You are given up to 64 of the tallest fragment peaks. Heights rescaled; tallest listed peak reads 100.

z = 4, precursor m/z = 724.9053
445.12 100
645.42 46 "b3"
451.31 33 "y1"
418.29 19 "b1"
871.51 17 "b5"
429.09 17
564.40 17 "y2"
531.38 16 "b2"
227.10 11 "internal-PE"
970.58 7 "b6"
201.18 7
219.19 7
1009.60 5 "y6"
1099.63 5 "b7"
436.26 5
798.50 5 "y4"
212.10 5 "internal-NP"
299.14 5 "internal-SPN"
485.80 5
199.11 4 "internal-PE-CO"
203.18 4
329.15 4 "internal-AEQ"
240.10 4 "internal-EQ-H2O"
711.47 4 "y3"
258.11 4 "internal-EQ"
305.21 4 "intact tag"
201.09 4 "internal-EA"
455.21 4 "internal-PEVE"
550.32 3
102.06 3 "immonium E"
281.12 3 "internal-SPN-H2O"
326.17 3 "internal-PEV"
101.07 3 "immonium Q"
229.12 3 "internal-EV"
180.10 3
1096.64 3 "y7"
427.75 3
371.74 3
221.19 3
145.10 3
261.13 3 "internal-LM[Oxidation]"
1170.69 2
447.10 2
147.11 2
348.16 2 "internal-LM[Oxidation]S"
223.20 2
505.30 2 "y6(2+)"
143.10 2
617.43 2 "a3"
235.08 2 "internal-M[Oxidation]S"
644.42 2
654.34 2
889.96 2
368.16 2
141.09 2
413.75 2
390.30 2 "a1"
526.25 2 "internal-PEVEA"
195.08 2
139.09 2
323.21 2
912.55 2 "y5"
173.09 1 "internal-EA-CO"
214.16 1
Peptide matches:
  [iTRAQ8plex]-LLNPEVEAEQILM[Oxidation]SPNSFIK[iTRAQ8plex], 0.99
Molecular formula: C116[13C]14H214N30[15N]2O39S | Explained intensity: 58% | From protein: Nuclear pore membrane glycoprotein 210 (Nup210, P11654) | Residues whose order the peaks leave open: P4-E5, A8-M13

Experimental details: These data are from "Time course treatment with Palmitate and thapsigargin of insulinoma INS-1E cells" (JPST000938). Sample organism: Rattus rattus. Experimental condition: material: INS-1E insulinoma cells; strain: INS-1E. Cleavage enzyme: trypsin. Recorded with HCD fragmentation (instrument: LTQ Orbitrap Velos).